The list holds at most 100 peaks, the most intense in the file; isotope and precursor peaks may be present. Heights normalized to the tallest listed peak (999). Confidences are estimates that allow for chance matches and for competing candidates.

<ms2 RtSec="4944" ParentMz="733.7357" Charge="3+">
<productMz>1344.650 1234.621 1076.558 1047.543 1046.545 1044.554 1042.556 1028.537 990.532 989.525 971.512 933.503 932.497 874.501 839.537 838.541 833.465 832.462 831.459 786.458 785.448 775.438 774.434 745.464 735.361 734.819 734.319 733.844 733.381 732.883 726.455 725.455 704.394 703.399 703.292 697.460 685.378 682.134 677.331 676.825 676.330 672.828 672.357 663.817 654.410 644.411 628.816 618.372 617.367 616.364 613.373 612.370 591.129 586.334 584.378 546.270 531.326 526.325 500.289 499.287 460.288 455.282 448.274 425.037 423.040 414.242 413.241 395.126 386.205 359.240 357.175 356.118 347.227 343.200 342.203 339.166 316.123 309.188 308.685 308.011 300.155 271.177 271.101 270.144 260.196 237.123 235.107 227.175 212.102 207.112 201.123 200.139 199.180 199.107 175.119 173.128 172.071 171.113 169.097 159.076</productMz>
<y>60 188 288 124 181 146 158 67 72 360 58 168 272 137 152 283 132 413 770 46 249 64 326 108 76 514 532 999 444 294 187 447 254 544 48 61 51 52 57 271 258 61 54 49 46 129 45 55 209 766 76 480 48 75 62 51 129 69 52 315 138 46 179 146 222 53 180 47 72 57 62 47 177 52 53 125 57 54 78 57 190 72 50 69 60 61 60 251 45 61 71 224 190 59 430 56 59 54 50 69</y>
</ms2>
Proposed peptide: AKADIILISGGNGGTGASPATSIK
Certainty: secure
Modified residues: none
Calculated mass: 2198.1907 Da
Matched intensity: 56%
Protein match: Glutamate synthase [NADPH] large chain (gltB, Q5LLZ6)
Position in protein: 1045-1068
Species: Ruegeria pomeroyi
Peaks accounted for:
internal GT 159.076
internal PA 169.097
internal GN 172.071
internal IS-CO 173.128
internal II-CO 199.180
b2+ 200.139
internal IS 201.123
internal II 227.175
y2+ 260.196
internal PAT 270.144
b3+ 271.177
internal ADI 300.155
y6++ 308.685
y6++ isotope 309.188
internal SGGN 316.123
internal DII 342.203
y7-H2O++ 343.200
y3+ 347.227
internal SPAT 357.175
b4+ 386.205
internal ADII 413.241
internal ADII isotope 414.242
y4+ 448.274
internal DIIL 455.282
b5+ 499.287
b5+ isotope 500.289
a6+ 584.378
b6+ 612.370
b6+ isotope 613.373
y6+ 616.364
y6+ isotope 617.367
y6+ 2nd isotope 618.372
y15-H2O++ 628.816
y16-NH3++ 672.828
y7-H2O+ 685.378
a7+ 697.460
y7+ 703.399
b7+ 725.455
b7+ isotope 726.455
y8+ 774.434
y8+ isotope 775.438
y9+ 831.459
y9+ isotope 832.462
y9+ 2nd isotope 833.465
b8+ 838.541
b8+ isotope 839.537
y10+ 932.497
y10+ isotope 933.503
y11-H2O+ 971.512
y11+ 989.525
y11+ isotope 990.532
y12-H2O+ 1028.537
y12+ 1046.545
y12+ isotope 1047.543
y16-NH3+ 1344.650

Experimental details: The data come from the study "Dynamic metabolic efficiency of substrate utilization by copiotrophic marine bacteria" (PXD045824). The study's record names Alteromonas macleodii and Ruegeria pomeroyi DSS-3. Peptides were produced with trypsin as the protease. What were the spectra measured on? Orbitrap Fusion.